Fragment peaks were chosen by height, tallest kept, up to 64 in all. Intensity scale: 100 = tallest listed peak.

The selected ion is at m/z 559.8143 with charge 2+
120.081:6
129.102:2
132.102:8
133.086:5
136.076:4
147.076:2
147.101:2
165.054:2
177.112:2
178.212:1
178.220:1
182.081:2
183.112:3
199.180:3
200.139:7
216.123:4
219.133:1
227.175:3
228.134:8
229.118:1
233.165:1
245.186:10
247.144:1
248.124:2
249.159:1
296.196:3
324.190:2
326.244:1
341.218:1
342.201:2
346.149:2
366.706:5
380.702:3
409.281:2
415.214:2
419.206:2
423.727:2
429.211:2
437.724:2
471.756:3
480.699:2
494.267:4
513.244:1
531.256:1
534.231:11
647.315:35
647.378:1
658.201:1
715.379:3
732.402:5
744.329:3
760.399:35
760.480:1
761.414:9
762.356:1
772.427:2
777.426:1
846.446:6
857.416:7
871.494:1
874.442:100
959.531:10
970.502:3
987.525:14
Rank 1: FRDDLLNLL (99%)
PTMs: none | Formula: C51H83N13O15 | Precursor mass error: +0.8 ppm | Share of listed intensity explained: 75% | Backbone bonds with an ion: 6 of 8 | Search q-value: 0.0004 | Source protein: Unconventional myosin-X (MYO10, Q9HD67) | Location: 568-576 | Observed mass: 1117.614 Da | Stretches of unproven order: F1-D3
Annotation:
y1	132.102
y2	245.186
b3	419.206
b4	534.231
b5	647.315
b6	760.399
b6++	380.702
b7	874.442
b7++	437.724
b8	987.525
b8++	494.267
y2-H2O	227.175
y3-H2O	341.218
y3-NH3	342.201
b7-NH3	857.416
b7-NH3++	429.211
b8-NH3	970.502
a6	732.402
a7	846.446
a8	959.531
int LN-CO	200.139
int LN	228.134
int DL	229.118
imm. F	120.081

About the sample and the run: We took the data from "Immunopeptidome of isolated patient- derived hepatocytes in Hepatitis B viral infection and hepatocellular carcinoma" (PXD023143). This sample is of Homo sapiens origin. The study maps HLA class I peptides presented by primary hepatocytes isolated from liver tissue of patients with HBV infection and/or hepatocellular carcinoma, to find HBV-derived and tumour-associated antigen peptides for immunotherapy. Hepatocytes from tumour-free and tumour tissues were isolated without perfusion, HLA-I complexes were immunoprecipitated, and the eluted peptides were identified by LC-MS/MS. Experimental condition: extract: HLA-I bound peptides (immunoprecipitation). Digestion enzyme: none used. Run on Orbitrap Fusion Lumos, fragmented with HCD.